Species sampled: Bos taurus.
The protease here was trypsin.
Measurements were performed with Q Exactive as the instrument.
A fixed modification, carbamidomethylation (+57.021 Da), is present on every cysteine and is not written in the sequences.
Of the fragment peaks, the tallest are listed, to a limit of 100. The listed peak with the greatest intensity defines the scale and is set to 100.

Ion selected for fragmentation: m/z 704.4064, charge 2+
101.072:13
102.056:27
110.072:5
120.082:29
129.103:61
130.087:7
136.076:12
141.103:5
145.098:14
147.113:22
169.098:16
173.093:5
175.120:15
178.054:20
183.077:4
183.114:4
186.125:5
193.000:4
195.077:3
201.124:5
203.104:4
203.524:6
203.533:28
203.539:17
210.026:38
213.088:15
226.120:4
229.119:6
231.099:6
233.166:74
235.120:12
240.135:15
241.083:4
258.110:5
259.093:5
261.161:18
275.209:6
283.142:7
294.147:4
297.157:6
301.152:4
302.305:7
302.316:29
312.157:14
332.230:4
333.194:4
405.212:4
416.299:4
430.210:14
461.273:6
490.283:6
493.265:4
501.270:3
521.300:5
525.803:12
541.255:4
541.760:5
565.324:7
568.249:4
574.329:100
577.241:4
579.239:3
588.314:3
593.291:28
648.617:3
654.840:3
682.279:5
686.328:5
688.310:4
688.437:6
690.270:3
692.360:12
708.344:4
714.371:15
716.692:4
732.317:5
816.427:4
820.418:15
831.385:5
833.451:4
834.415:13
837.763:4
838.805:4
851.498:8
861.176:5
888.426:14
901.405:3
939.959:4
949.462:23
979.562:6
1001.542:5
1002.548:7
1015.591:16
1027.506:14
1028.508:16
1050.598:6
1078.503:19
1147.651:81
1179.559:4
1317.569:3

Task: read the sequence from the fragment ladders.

In neutral form, the 2+ precursor at m/z 704.4064 has a mass of 1406.798 Da.

Reading from the C-terminal end, the y series starts at water plus a proton (19.018):
y1 147.113: +128.095 = K
y2 275.209: +128.096 = K
y3 332.230: +57.021 = G
y4 461.273: +129.043 = E
y6 688.437: +227.164 = tentatively K + V, order unknown
y7 851.498: +163.061 = Y
y8 979.562: +128.064 = Q
y9 1050.598: +71.036 = A
y10 1147.651: +97.053 = P
MH+ - last y ion: 260.15 = tentatively F + L/I, order unknown

These singly charged ions give only part of the sequence: <260.15>PAQY<227.164>EGKK.

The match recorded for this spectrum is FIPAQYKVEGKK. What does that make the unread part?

260.15: FI, 260.152 by calculation
227.164: KV, 227.163 by calculation
The whole peptide comes to 1406.792 Da, against 1406.798 measured.

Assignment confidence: secure, 99%
Fragment ions: 574.33 y10++ | 1147.65 y10+ | 233.17 a2+ | 129.10 y1-H2O+ | 120.08 imm. F | 102.06 imm. E | 147.11 y1+ | 261.16 b2+ | 101.07 imm. Q | 525.80 y9++ | 136.08 imm. Y | 851.50 y7+ | 130.09 y1-NH3+ | 565.32 y10-H2O++ | 1050.60 y9+ | 297.16 PAQ internal | 979.56 y8+ | 461.27 y4+ | 490.28 y8++ | 688.44 y6+ | 275.21 y2+ | 332.23 y3+ | 588.31 PAQYK internal